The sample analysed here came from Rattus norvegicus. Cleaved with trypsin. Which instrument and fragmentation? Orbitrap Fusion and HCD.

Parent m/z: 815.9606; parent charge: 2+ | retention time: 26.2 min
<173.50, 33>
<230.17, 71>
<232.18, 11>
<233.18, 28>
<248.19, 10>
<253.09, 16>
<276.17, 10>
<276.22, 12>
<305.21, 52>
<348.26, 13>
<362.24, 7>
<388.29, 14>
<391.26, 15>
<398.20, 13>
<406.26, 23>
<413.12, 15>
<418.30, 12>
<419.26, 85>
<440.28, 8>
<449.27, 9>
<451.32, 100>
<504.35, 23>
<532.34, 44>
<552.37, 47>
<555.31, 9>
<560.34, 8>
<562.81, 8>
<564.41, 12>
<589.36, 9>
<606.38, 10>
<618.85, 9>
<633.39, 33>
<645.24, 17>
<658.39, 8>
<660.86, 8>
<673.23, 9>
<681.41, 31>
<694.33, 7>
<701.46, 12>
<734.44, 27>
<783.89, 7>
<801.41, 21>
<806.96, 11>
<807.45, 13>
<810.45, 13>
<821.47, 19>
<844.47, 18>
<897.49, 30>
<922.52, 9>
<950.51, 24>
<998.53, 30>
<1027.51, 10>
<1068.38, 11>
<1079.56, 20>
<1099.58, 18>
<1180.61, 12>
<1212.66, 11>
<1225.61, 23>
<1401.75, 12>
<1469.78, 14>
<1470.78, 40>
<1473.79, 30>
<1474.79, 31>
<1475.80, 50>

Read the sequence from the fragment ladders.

Given a precursor m/z of 815.9606 and a charge of 2+, the neutral mass equals 1629.907 Da.

y series read C-terminus first; origin at water plus a proton (19.018):
y1 451.32: +432.30 = K(+304.21)
y2 552.37: +101.05 = T
y3 681.41: +129.04 = E
y4 810.45: +129.04 = E
y5 897.49: +87.04 = S
y6 998.53: +101.04 = T
y7 1099.58: +101.05 = T
y8 1212.66: +113.08 = L/I
Going from the last y ion to the whole peptide (MH+): 418.25 = N with the terminal +304.21

The b ladder begins at 1.007 (a proton) and is read from the N-terminus:
b1 419.26: +418.25 = N with the terminal +304.21
b2 532.34: +113.08 = L/I
b3 633.39: +101.05 = T
b4 734.44: +101.05 = T
b5 821.47: +87.03 = S
b6 950.51: +129.04 = E
b7 1079.56: +129.05 = E
b8 1180.61: +101.05 = T
Subtracting water and the last b ion from MH+: 432.29 = K(+304.21)

The peptide matched here is [TMTpro]-NLTTSEETK[TMTpro]; its mass is calculated as 1629.907 Da. The mass differences alone cannot distinguish L from I.

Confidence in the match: near certain
Annotation: y1 (451.32), y2 (552.37), y3 (681.41), y4 (810.45), y5 (897.49), y6 (998.53), y7 (1099.58), y8 (1212.66), b1 (419.26), b2 (532.34), b3 (633.39), b4 (734.44), b5 (821.47), b6 (950.51), b7 (1079.56), b8 (1180.61), a1 (391.26), a2 (504.35), a6 (922.52), prec-H2O++ (806.96), prec-NH3++ (807.45), tag ion (305.21)